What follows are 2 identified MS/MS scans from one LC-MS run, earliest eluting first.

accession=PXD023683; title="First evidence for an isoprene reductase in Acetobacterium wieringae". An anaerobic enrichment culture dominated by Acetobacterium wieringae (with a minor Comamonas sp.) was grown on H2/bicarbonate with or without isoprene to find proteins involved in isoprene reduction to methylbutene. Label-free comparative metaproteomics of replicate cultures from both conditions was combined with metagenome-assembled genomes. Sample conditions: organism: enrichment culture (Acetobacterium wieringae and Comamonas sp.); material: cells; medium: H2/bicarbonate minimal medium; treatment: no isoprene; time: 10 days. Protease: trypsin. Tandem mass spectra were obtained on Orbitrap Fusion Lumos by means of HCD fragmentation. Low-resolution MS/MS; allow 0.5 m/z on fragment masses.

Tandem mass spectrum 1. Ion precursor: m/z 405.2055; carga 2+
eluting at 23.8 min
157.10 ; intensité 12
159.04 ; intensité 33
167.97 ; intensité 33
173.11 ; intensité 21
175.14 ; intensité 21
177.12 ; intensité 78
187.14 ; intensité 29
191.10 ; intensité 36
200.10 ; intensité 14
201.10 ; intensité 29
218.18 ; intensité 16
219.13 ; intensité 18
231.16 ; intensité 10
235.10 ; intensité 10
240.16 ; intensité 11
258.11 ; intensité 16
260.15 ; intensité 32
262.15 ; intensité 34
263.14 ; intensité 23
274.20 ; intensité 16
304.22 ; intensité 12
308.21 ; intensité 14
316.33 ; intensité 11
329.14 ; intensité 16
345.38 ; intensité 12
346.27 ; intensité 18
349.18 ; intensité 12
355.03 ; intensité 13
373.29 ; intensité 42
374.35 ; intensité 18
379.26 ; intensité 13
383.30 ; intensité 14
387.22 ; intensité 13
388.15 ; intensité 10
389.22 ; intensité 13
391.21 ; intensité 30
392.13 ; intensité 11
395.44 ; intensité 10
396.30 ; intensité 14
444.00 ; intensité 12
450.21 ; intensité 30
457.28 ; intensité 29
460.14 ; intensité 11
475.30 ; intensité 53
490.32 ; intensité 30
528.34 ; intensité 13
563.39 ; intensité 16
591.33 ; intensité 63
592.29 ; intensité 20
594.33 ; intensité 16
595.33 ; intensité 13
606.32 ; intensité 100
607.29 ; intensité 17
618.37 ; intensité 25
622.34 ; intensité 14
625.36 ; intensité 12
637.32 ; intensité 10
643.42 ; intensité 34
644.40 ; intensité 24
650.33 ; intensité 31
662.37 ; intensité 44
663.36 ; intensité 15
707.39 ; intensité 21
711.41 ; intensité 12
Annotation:
* 262.15 = y2
* 391.21 = y3
* 490.32 = y4
* 591.33 = y5
* 662.37 = y6
* 219.13 = b2
* 201.10 = b2-18
* 191.10 = a2
* 396.30 = prec-18^2
* 392.13 = y3 iso1
* 592.29 = y5 iso1
Interpretation: FATVEDK
Match probability: 0.95

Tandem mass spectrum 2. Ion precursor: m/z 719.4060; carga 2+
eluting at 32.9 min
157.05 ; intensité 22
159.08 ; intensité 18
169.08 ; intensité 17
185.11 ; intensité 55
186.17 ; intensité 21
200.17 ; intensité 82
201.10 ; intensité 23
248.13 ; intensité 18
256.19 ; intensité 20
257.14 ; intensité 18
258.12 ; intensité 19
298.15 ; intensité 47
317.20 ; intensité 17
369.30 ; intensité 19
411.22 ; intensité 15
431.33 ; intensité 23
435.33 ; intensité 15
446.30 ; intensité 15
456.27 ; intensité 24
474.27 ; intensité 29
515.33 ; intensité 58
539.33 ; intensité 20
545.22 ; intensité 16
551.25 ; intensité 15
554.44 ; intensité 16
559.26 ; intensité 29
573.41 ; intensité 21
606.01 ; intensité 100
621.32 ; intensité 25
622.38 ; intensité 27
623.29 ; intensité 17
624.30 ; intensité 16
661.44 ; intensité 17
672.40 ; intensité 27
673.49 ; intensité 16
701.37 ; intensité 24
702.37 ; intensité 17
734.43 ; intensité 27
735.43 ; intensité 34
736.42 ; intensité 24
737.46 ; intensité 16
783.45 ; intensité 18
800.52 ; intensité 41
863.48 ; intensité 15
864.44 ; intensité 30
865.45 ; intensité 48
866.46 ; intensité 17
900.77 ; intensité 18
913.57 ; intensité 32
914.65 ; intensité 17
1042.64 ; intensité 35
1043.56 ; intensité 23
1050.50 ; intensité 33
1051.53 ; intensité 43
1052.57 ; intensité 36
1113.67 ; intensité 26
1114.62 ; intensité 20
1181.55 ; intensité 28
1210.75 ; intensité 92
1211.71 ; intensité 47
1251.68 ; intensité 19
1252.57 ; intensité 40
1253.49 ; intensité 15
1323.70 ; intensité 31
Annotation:
* 431.33 = y4
* 559.26 = y5
* 672.40 = y6
* 800.52 = y7
* 913.57 = y8
* 1042.64 = y9
* 1113.67 = y10
* 1210.75 = y11
* 606.01 = y11^2
* 1323.70 = y12
* 783.45 = y7-17
* 621.32 = b6-17
* 200.17 = a2
* 914.65 = y8 iso1
* 1043.56 = y9 iso1
* 1114.62 = y10 iso1
* 1211.71 = y11 iso1
Interpretation: NIPAEIQIQGNIK
Match probability: 0.99